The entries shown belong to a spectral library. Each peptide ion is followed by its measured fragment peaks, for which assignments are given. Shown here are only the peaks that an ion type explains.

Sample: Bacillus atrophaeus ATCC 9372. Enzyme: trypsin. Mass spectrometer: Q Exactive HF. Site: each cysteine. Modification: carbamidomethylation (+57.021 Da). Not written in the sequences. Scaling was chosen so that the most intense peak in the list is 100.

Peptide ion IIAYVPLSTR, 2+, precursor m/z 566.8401
  (86.097, 85) [immonium L/I]
  (136.075, 7) [immonium Y]
  (175.119, 6) [y1]
  (183.149, 2) [PL-CO internal]
  (185.128, 3) [IA internal]
  (199.180, 79) [a2]
  (207.112, 3) [AY-CO internal]
  (211.143, 2) [PL internal]
  (227.175, 39) [b2]
  (235.107, 9) [AY internal]
  (235.143, 2) [YV-CO internal]
  (263.138, 2) [YV internal]
  (287.172, 5) [y5(2+)]
  (298.212, 21) [b3]
  (334.173, 7) [AYV internal]
  (348.191, 6) [IAY internal]
  (363.198, 2) [y3]
  (433.280, 6) [a4]
  (447.258, 5) [IAYV internal]
  (461.275, 4) [b4]
  (476.282, 1) [y4]
  (556.311, 7) [y5-NH3]
  (573.334, 72) [y5]
  (672.403, 23) [y6]
  (835.466, 27) [y7]
  (906.503, 100) [y8]
  (1019.587, 6) [y9]
How sure: confident, 99%

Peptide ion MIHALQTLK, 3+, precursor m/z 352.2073
  (74.060, 11) [y1(2+)]
  (84.045, 22) [immonium Q-NH3]
  (84.081, 37) [immonium K-NH3]
  (86.097, 100) [immonium L/I]
  (101.071, 18) [immonium Q]
  (104.053, 51) [immonium M]
  (110.071, 27) [immonium H]
  (129.102, 33) [y1-H2O]
  (130.086, 34) [y1-NH3]
  (147.113, 51) [y1]
  (209.103, 9) [HA internal]
  (217.137, 8) [a2]
  (223.156, 8) [IH-CO internal]
  (251.150, 22) [IH internal]
  (260.196, 16) [y2]
  (322.186, 10) [IHA internal]
  (361.243, 17) [y3]
  (382.189, 16) [b3]
  (397.230, 7) [y7-NH3(2+)]
  (405.744, 37) [y7(2+)]
  (453.225, 12) [b4]
  (471.293, 6) [y4-H2O]
  (472.277, 22) [y4-NH3]
  (489.302, 9) [y4]
  (566.311, 7) [b5]
  (602.383, 7) [y5]
  (656.395, 5) [y6-NH3]
  (673.421, 25) [y6]
How sure: confident, 99%

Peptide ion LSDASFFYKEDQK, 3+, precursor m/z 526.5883
  (120.081, 80) [immonium F]
  (129.102, 100) [y1-H2O]
  (130.086, 29) [y1-NH3]
  (136.076, 66) [immonium Y]
  (147.112, 43) [y1]
  (159.076, 16) [AS internal]
  (173.128, 44) [a2]
  (201.122, 28) [b2]
  (203.066, 23) [SD internal]
  (256.092, 16) [SDA-H2O internal]
  (257.160, 31) [y2-H2O]
  (258.143, 46) [y2-NH3]
  (274.102, 19) [SDA internal]
  (275.170, 36) [y2]
  (596.284, 17) [y9(2+)]
  (647.336, 27) [y5]
  (732.837, 25) [y12(2+)]
  (810.398, 45) [y6]
  (957.461, 43) [y7]
  (1104.531, 17) [y8]
How sure: confident, 99%

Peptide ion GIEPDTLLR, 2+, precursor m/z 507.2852
  (84.045, 9) [immonium E-H2O]
  (86.097, 45) [immonium L/I]
  (88.039, 3) [immonium D]
  (102.055, 16) [immonium E]
  (143.117, 100) [a2]
  (171.112, 52) [b2]
  (175.119, 17) [y1]
  (213.086, 4) [PD internal]
  (288.202, 16) [y2]
  (300.152, 5) [b3]
  (348.705, 4) [y6-H2O(2+)]
  (357.710, 22) [y6(2+)]
  (401.287, 11) [y3]
  (502.332, 28) [y4]
  (599.346, 3) [y5-H2O]
  (617.362, 16) [y5]
  (714.413, 89) [y6]
  (825.439, 8) [y7-H2O]
  (843.454, 17) [y7]
How sure: confident, 99%